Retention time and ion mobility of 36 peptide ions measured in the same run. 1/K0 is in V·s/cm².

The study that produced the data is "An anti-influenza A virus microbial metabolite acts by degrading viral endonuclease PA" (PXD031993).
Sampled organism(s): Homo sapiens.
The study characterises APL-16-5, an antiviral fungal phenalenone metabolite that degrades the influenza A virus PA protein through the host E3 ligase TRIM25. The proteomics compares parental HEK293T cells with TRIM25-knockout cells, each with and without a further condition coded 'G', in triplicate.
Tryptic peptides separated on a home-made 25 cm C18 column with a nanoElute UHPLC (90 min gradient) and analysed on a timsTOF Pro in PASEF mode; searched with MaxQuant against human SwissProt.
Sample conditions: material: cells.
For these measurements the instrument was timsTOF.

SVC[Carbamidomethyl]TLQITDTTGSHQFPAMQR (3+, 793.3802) RT 46.2 min; 1/K0 = 0.972
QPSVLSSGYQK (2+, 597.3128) RT 19.8 min; 1/K0 = 0.928
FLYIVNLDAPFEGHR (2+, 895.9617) RT 74.3 min; 1/K0 = 1.151
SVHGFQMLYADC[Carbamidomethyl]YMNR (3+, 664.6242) RT 53.0 min; 1/K0 = 0.870
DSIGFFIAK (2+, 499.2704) RT 60.1 min; 1/K0 = 0.849
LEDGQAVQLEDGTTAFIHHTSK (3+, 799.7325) RT 43.6 min; 1/K0 = 0.999
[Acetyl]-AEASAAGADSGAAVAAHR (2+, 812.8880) RT 19.8 min; 1/K0 = 1.166
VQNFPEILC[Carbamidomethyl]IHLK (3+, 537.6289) RT 66.8 min; 1/K0 = 0.847
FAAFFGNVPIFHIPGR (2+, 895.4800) RT 82.1 min; 1/K0 = 1.172
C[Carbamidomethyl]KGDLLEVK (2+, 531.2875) RT 19.6 min; 1/K0 = 0.905
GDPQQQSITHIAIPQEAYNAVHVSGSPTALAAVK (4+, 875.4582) RT 61.8 min; 1/K0 = 1.119
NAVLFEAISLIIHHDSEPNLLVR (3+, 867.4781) RT 88.6 min; 1/K0 = 1.036
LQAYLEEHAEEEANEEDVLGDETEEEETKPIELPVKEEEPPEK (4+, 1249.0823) RT 55.3 min; 1/K0 = 1.212
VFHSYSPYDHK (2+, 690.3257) RT 12.4 min; 1/K0 = 0.989
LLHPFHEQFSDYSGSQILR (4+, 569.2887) RT 48.3 min; 1/K0 = 0.915
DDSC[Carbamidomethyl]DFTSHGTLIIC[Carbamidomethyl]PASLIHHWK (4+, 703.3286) RT 66.1 min; 1/K0 = 0.903
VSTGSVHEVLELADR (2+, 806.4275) RT 46.4 min; 1/K0 = 1.107
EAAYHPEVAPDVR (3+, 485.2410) RT 21.5 min; 1/K0 = 0.897
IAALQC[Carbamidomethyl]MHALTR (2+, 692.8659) RT 37.3 min; 1/K0 = 1.022
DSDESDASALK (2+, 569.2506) RT 10.8 min; 1/K0 = 0.887
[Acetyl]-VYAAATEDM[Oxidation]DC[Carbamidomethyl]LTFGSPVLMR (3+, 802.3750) RT 56.8 min; 1/K0 = 0.949
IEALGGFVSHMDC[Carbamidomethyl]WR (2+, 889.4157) RT 63.0 min; 1/K0 = 1.170
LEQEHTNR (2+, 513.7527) RT 4.1 min; 1/K0 = 0.840
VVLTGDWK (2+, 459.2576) RT 35.2 min; 1/K0 = 0.795
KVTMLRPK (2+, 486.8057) RT 7.9 min; 1/K0 = 0.854
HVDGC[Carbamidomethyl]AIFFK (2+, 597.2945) RT 37.7 min; 1/K0 = 0.925
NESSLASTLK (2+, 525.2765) RT 21.7 min; 1/K0 = 0.867
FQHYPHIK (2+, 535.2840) RT 10.5 min; 1/K0 = 0.889
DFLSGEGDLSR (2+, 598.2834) RT 41.3 min; 1/K0 = 0.929
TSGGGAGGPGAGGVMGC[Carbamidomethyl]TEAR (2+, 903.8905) RT 18.9 min; 1/K0 = 1.084
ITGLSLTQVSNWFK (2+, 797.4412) RT 81.7 min; 1/K0 = 1.069
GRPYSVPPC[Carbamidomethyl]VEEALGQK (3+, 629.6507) RT 48.1 min; 1/K0 = 0.816
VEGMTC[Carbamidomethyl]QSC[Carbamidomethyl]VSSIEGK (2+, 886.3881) RT 27.5 min; 1/K0 = 1.084
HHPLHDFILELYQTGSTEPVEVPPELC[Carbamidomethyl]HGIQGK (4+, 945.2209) RT 72.3 min; 1/K0 = 1.102
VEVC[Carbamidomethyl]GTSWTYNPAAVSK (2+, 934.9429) RT 47.7 min; 1/K0 = 1.124
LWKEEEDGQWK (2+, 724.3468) RT 25.1 min; 1/K0 = 1.018